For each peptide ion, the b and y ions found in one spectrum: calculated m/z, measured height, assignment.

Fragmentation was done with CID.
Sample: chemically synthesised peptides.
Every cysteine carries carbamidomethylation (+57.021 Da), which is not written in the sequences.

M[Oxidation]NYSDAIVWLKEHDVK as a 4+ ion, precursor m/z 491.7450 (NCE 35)
(147.1128 2%) y1
(166.7605 1%) y4^3+
(181.1077 1%) y3^2+
(246.1812 14%) y2
(252.4731 1%) y6^3+
(262.0856 3%) b2
(290.1678 1%) y7^3+
(314.1585 2%) y5^2+
(352.1942 6%) y8^3+
(361.2082 6%) y3
(378.2060 6%) y6^2+
(385.2170 27%) y9^3+
(422.9117 6%) y10^3+
(425.1489 4%) b3
(434.7480 16%) y7^2+
(446.5907 9%) y11^3+
(498.2671 2%) y4
(512.1810 3%) b4
(513.9437 10%) y13^3+
(527.7877 58%) y8^2+
(535.2573 3%) b13^3+
(568.2982 23%) y14^3+
(573.5996 54%) b14^3+
(577.3218 100%) y9^2+
(606.3124 5%) y15^3+
(627.2079 8%) b5
(627.3097 8%) y5
(633.8639 21%) y10^2+
(669.3315 7%) b11^2+
(669.3824 7%) y11^2+
(698.2450 24%) b6
(726.8959 3%) y12^2+
(733.8528 2%) b12^2+
(755.4046 2%) y6
(770.4119 4%) y13^2+
(802.3823 1%) b13^2+
(811.3291 10%) b7
(859.8958 1%) b14^2+
(868.4887 1%) y7
(909.4300 1%) b15^2+
(910.3975 2%) b8
(1054.5680 1%) y8
(1096.4768 1%) b9
(1153.6365 1%) y9

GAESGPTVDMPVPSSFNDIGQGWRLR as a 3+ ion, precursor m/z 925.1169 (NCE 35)
(288.2030 1%) y2
(344.2061 1%) y5^2+
(345.1405 1%) b4
(402.1619 3%) b5
(408.2354 1%) y6^2+
(444.3041 1%) y3
(493.2881 4%) y8^2+
(499.2147 1%) b6
(550.8016 1%) y9^2+
(600.2624 3%) b7
(630.3834 2%) y4
(681.3573 15%) y11^2+
(687.4049 1%) y5
(699.3308 9%) b8
(768.3893 3%) y13^2+
(814.3577 5%) b9
(815.4635 4%) y6
(816.9157 29%) y14^2+
(866.4499 4%) y15^2+
(872.4849 3%) y7
(914.9763 27%) y16^2+
(945.3982 5%) b10
(980.4965 27%) y17^2+
(985.5690 3%) y8
(1038.0100 100%) y18^2+
(1042.4509 2%) b11
(1087.5442 14%) y19^2+
(1100.5959 2%) y9
(1138.0680 5%) y20^2+
(1141.5194 6%) b12
(1186.5945 47%) y21^2+
(1214.6389 9%) y10
(1215.1051 9%) y22^2+
(1238.5721 2%) b13
(1243.5739 1%) b24^2+
(1258.6212 12%) y23^2+
(1325.6042 1%) b14
(1358.6610 1%) y25^2+
(1361.7073 1%) y11
(1412.6362 1%) b15
(1448.7394 1%) y12
(1535.7714 1%) y13
(1673.7476 1%) b17
(1788.7745 1%) b18

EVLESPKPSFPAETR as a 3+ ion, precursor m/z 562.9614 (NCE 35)
(175.1190 1%) y1
(229.1183 4%) b2
(276.1666 9%) y2
(287.1532 100%) y5^2+
(342.2024 1%) b3
(360.6874 5%) y6^2+
(392.2160 1%) b7^2+
(405.2092 8%) y3
(471.2449 3%) b4
(476.2463 19%) y4
(484.2584 1%) b9^2+
(516.7773 4%) y9^2+
(558.2770 1%) b5
(565.3036 1%) y10^2+
(573.2991 65%) y5
(608.8196 77%) y11^2+
(641.8375 1%) b12^2+
(655.3297 1%) b6
(673.3409 36%) y12^2+
(720.3675 3%) y6
(729.8830 46%) y13^2+
(756.8827 1%) b14^2+
(783.4247 1%) b7
(807.3995 1%) y7
(880.4775 1%) b8
(904.4523 7%) y8
(967.5095 1%) b9
(1114.5779 5%) b10
(1129.6000 1%) y10

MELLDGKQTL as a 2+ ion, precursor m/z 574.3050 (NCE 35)
(233.1496 24%) y2
(261.0904 44%) b2
(331.1794 1%) y6^2+
(361.2082 2%) y3
(374.1744 52%) b3
(387.7214 1%) y7^2+
(394.2046 3%) b7^2+
(444.2635 12%) y8^2+
(458.2339 2%) b8^2+
(487.2585 30%) b4
(489.3031 6%) y4
(508.7577 100%) b9^2+
(508.7848 100%) y9^2+
(546.3246 52%) y5
(602.2854 29%) b5
(659.3069 7%) b6
(661.3515 61%) y6
(774.4356 44%) y7
(787.4019 9%) b7
(887.5197 43%) y8
(915.4604 29%) b8
(1016.5081 21%) b9
(1016.5623 21%) y9

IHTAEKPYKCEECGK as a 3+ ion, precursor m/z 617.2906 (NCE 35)
(204.1343 1%) y2
(247.1074 1%) y4^2+
(251.1503 27%) b2
(276.6425 1%) b5^2+
(311.6287 1%) y5^2+
(340.6899 1%) b6^2+
(352.1979 3%) b3
(364.1649 5%) y3
(389.2163 1%) b7^2+
(391.6440 1%) y6^2+
(423.2350 1%) b4
(455.6915 1%) y7^2+
(470.7480 1%) b8^2+
(493.2075 3%) y4
(534.7955 4%) b9^2+
(537.2231 1%) y8^2+
(552.2776 4%) b5
(585.7495 9%) y9^2+
(614.8108 1%) b10^2+
(622.2501 1%) y5
(649.7970 15%) y10^2+
(679.3321 3%) b11^2+
(680.3726 2%) b6
(743.8534 2%) b12^2+
(749.8369 21%) y12^2+
(777.4254 1%) b7
(782.2808 7%) y6
(800.3607 100%) y13^2+
(852.3795 3%) b14^2+
(910.3757 1%) y7
(940.4887 1%) b8
(1073.4391 1%) y8
(1170.4918 3%) y9

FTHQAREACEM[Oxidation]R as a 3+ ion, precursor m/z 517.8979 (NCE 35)
(175.1190 1%) y1
(226.1021 1%) y3^2+
(249.1234 3%) b2
(293.1426 1%) b5^2+
(306.1174 1%) y4^2+
(322.1544 6%) y2
(341.6360 1%) y5^2+
(371.1932 1%) b6^2+
(386.1823 3%) b3
(406.1573 1%) y6^2+
(435.7145 100%) b7^2+
(451.1969 2%) y3
(471.2330 2%) b8^2+
(484.2079 3%) y7^2+
(519.7264 1%) y8^2+
(583.7557 27%) y9^2+
(585.2780 1%) b5
(611.2276 2%) y4
(615.7697 10%) b10^2+
(652.2852 47%) y10^2+
(682.2647 1%) y5
(689.2874 1%) b11^2+
(702.8090 5%) y11^2+
(741.3791 1%) b6
(811.3073 1%) y6
(870.4217 1%) b7
(941.4588 1%) b8

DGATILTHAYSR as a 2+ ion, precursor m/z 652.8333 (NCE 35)
(244.0928 6%) b3
(262.1510 7%) y2
(345.1405 13%) b4
(367.6826 2%) y6^2+
(405.2112 1%) b8^2+
(424.2247 9%) y7^2+
(425.2143 14%) y3
(458.2245 7%) b5
(480.7667 17%) y8^2+
(496.2514 31%) y4
(522.2615 25%) b10^2+
(531.2905 34%) y9^2+
(566.8091 12%) y10^2+
(571.3086 9%) b6
(595.3198 57%) y11^2+
(633.3104 49%) y5
(672.3563 2%) b7
(734.3580 83%) y6
(809.4152 11%) b8
(847.4421 100%) y7
(880.4523 12%) b9
(960.5261 26%) y8
(1043.5156 11%) b10
(1061.5739 11%) y9
(1130.5476 6%) b11
(1132.6110 2%) y10
(1189.6324 1%) y11

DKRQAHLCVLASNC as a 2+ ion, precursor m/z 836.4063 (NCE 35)
(293.0914 5%) y2
(380.1234 6%) y3
(400.2303 1%) b3
(425.2381 1%) b7^2+
(451.1606 10%) y4
(505.2534 2%) b8^2+
(528.2889 3%) b4
(537.2469 1%) y9^2+
(554.7877 7%) b9^2+
(564.2446 10%) y5
(599.3260 9%) b5
(611.3297 15%) b10^2+
(636.7948 1%) y11^2+
(646.8483 39%) b11^2+
(663.3130 5%) y6
(690.3643 24%) b12^2+
(714.8454 6%) y12^2+
(736.3849 19%) b6
(747.3857 39%) b13^2+
(778.8928 100%) y13^2+
(823.3437 6%) y7
(849.4689 19%) b7
(936.4277 7%) y8
(1009.4996 3%) b8
(1073.4867 12%) y9
(1108.5680 27%) b9
(1144.5238 3%) y10
(1221.6521 31%) b10
(1272.5824 2%) y11
(1292.6892 17%) b11
(1379.7212 3%) b12
(1428.6835 1%) y12
(1493.7642 1%) b13

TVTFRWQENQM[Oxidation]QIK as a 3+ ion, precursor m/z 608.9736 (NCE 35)
(201.1234 5%) b2
(260.1969 1%) y2
(268.1490 2%) y4^2+
(302.1711 1%) b3
(303.1739 1%) b5^2+
(332.1783 1%) y5^2+
(388.2554 1%) y3
(389.1998 1%) y6^2+
(396.2136 1%) b6^2+
(449.2395 1%) b4
(453.7211 1%) y7^2+
(460.2429 1%) b7^2+
(517.7504 1%) y8^2+
(524.7642 3%) b8^2+
(535.2908 2%) y4
(581.7856 4%) b9^2+
(605.3406 1%) b5
(645.8149 1%) b10^2+
(663.3494 1%) y5
(688.8406 1%) y10^2+
(719.3326 1%) b11^2+
(762.3748 6%) y11^2+
(777.3923 2%) y6
(783.3619 2%) b12^2+
(791.4199 1%) b6
(812.8987 100%) y12^2+
(839.9039 4%) b13^2+
(862.4329 1%) y13^2+
(906.4349 2%) y7
(919.4785 1%) b7
(1034.4935 1%) y8
(1048.5210 1%) b8
(1220.5729 1%) y9
(1437.6580 1%) b11

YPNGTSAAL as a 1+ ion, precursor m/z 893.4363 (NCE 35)
(261.1234 2%) b2
(274.1761 1%) y3
(361.2082 2%) y4
(375.1663 9%) b3
(432.1878 9%) b4
(462.2558 4%) y5
(519.2773 4%) y6
(533.2354 24%) b5
(620.2675 13%) b6
(633.3203 12%) y7
(691.3046 50%) b7
(730.3730 33%) y8
(762.3417 100%) b8

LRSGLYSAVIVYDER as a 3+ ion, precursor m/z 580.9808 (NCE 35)
(175.1190 4%) y1
(179.1159 1%) b3^2+
(207.6266 1%) b4^2+
(210.0979 1%) y3^2+
(264.1686 1%) b5^2+
(270.1924 2%) b2
(291.6295 1%) y4^2+
(304.1616 47%) y2
(341.1638 5%) y5^2+
(345.7003 1%) b6^2+
(357.2245 4%) b3
(389.2163 2%) b7^2+
(397.7058 20%) y6^2+
(414.2459 2%) b4
(419.1885 24%) y3
(424.7349 15%) b8^2+
(447.2400 8%) y7^2+
(474.2691 65%) b9^2+
(482.7585 11%) y8^2+
(526.2745 2%) y9^2+
(527.3300 5%) b5
(530.8111 100%) b10^2+
(580.3453 1%) b11^2+
(661.8770 22%) b12^2+
(664.3483 4%) y11^2+
(681.3203 62%) y5
(690.3933 3%) b6
(719.3904 12%) b13^2+
(736.3750 1%) y13^2+
(777.4254 7%) b7
(783.9117 4%) b14^2+
(794.4043 44%) y6
(814.4255 5%) y14^2+
(848.4625 12%) b8
(893.4727 5%) y7
(947.5309 21%) b9
(964.5098 9%) y8
(1051.5419 1%) y9
(1060.6150 7%) b10
(1159.6833 1%) b11

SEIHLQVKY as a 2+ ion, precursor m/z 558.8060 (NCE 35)
(182.0812 12%) y1
(217.0819 11%) b2
(234.1161 1%) b4^2+
(269.1552 1%) y4^2+
(310.1761 18%) y2
(325.6972 1%) y5^2+
(330.1660 2%) b3
(354.6874 1%) b6^2+
(394.2267 13%) y6^2+
(404.2216 1%) b7^2+
(409.2445 10%) y3
(450.7687 54%) y7^2+
(467.2249 22%) b4
(468.2691 51%) b8^2+
(515.2900 2%) y8^2+
(537.3031 14%) y4
(580.3090 15%) b5
(650.3872 19%) y5
(708.3675 28%) b6
(787.4461 28%) y6
(807.4359 100%) b7
(900.5302 10%) y7
(935.5309 31%) b8